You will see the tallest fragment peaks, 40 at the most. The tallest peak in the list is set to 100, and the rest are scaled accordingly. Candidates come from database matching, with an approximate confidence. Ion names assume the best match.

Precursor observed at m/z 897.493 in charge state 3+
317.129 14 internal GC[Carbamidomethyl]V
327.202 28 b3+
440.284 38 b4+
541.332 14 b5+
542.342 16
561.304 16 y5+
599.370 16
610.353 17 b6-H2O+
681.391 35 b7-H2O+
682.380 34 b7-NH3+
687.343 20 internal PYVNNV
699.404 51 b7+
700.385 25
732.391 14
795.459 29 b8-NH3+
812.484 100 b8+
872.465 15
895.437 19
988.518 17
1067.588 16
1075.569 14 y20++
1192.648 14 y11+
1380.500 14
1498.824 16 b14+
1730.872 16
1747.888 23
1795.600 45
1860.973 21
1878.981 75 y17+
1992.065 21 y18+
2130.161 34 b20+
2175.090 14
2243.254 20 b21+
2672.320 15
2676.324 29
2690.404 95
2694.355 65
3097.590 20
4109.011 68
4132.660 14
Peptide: NVLITSALPYVNNVPHLGNIIGC[Carbamidomethyl]VL
Est. probability: 90%
Other possibilities: none close
Mods: carbamidomethylation on C23 | Molecular formula: C122H200N32O34S | Cleavages seen: 8 of 24 | Source protein: Methionine--tRNA ligase, cytoplasmic (Mars1, Q68FL6) | Organism: Mus musculus | Measured neutral mass: 2689.457 Da | Specificity: one end was not made by the enzyme | Residues whose order the peaks leave open: N1-L3, S6-A7, P9-V14, P15-I20, G22-L25

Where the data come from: In terms of species, the sample is from Mus musculus. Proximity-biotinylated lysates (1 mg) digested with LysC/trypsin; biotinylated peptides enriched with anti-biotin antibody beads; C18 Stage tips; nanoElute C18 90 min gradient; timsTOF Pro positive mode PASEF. Recorded for this sample: treatment: proximity-dependent biotinylation of Lima1 interactors; extract: anti-biotin antibody enrichment of biotinylated peptides. Protein digestion was performed with trypsin. Instrument used: timsTOF Pro. Note that fragments of known charge are reported as if singly charged.